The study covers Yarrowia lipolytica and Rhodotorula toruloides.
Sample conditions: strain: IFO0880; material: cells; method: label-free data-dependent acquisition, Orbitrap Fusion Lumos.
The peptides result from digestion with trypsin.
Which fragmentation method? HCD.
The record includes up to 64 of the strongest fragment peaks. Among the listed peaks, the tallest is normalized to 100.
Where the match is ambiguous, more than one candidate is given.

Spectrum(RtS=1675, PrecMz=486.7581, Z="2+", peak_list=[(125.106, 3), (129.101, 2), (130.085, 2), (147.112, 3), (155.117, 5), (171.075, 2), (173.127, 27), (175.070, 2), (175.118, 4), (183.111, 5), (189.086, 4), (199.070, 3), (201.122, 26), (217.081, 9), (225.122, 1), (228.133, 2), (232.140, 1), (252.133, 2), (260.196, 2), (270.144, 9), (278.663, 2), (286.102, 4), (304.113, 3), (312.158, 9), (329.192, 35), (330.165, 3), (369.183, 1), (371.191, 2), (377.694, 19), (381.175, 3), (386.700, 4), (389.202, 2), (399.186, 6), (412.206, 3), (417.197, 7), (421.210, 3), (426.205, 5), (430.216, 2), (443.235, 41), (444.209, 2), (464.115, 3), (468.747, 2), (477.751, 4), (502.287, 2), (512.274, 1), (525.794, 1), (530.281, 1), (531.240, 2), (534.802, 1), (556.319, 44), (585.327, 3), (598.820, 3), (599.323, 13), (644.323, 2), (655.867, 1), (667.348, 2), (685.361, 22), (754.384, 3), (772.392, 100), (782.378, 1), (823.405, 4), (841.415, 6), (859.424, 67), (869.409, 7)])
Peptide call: LSSELNPGR (prob. 0.99)
Modified residues: none
Calculated monoisotopic mass: 971.5036 Da
Error: -2.0 ppm
Intensity explained: 85%
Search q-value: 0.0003
Measured neutral mass: 971.502 Da
Fragment ions: a2 173.127; internal SS 175.070; y1 175.118; b2-H2O 183.111; internal SE-CO 189.086; internal SE-H2O 199.070; b2 201.122; internal SE 217.081; internal LN 228.133; y2 232.140; b3-H2O 270.144; y5 2+ 278.663; internal SSE-H2O 286.102; internal SSE 304.113; y3 329.192; internal SEL 330.165; y7-H2O 2+ 377.694; y7 2+ 386.700; a4 389.202; b4-H2O 399.186; b4 417.197; y8-H2O 2+ 421.210; y4-NH3 426.205; y8 2+ 430.216; y4 443.235; internal SELN 444.209; precursor-H2O 2+ 477.751; a5 502.287; b5-H2O 512.274; b5 530.281; y5 556.319; b6 644.323; y6-H2O 667.348; y6 685.361; y7-H2O 754.384; y7 772.392; y8-H2O 841.415; y8 859.424